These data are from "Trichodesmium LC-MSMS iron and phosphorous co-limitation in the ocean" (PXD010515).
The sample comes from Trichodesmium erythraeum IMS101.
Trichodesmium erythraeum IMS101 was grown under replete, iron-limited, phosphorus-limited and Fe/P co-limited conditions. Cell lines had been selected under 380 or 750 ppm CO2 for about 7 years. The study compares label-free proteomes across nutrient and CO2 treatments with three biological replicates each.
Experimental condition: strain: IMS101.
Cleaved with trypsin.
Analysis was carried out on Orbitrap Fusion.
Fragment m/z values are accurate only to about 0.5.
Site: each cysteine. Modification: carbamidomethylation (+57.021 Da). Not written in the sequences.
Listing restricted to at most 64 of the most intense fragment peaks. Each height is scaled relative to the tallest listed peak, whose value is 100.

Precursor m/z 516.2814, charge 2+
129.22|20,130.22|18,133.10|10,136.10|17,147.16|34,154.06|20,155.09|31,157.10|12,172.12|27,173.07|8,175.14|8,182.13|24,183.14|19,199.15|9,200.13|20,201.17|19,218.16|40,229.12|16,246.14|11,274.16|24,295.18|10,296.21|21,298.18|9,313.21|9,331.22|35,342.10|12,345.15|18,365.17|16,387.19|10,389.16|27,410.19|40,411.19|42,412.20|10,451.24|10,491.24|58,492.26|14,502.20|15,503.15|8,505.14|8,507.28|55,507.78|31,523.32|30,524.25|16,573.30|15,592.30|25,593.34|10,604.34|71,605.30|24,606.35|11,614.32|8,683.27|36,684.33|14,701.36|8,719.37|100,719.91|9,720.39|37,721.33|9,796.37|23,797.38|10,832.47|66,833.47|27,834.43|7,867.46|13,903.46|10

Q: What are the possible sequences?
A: QALDICLAK
How sure: near certain

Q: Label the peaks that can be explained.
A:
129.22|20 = ?,130.22|18 = ?,133.10|10 = ?,136.10|17 = ?,147.16|34 = y1,154.06|20 = ?,155.09|31 = ?,157.10|12 = ?,172.12|27 = a2,173.07|8 = ?,175.14|8 = ?,182.13|24 = b2-H2O,183.14|19 = ?,199.15|9 = ?,200.13|20 = b2,201.17|19 = ?,218.16|40 = y2,229.12|16 = ?,246.14|11 = y4++,274.16|24 = ?,295.18|10 = b3-H2O,296.21|21 = b3-NH3,298.18|9 = ?,313.21|9 = b3,331.22|35 = y3,342.10|12 = ?,345.15|18 = ?,365.17|16 = ?,387.19|10 = ?,389.16|27 = ?,410.19|40 = b4-H2O,411.19|42 = b4-NH3,412.20|10 = b4-NH3 isotope,451.24|10 = ?,491.24|58 = y4,492.26|14 = y4 isotope,502.20|15 = ?,503.15|8 = ?,505.14|8 = ?,507.28|55 = prec-H2O++,507.78|31 = ?,523.32|30 = b5-H2O,524.25|16 = ?,573.30|15 = ?,592.30|25 = ?,593.34|10 = ?,604.34|71 = y5,605.30|24 = y5 isotope,606.35|11 = ?,614.32|8 = ?,683.27|36 = b6-H2O,684.33|14 = ?,701.36|8 = b6,719.37|100 = y6,719.91|9 = ?,720.39|37 = ?,721.33|9 = ?,796.37|23 = b7-H2O,797.38|10 = ?,832.47|66 = y7,833.47|27 = y7 isotope,834.43|7 = ?,867.46|13 = b8-H2O,903.46|10 = y8

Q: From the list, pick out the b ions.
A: b2, b3 and b6.

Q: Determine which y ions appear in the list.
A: y1, y2, y3, y4, y5, y6, y7 and y8.

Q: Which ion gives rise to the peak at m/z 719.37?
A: m/z 719.37 is assigned as y6, that is, the last 6 residues (DICLAK), charge 1+.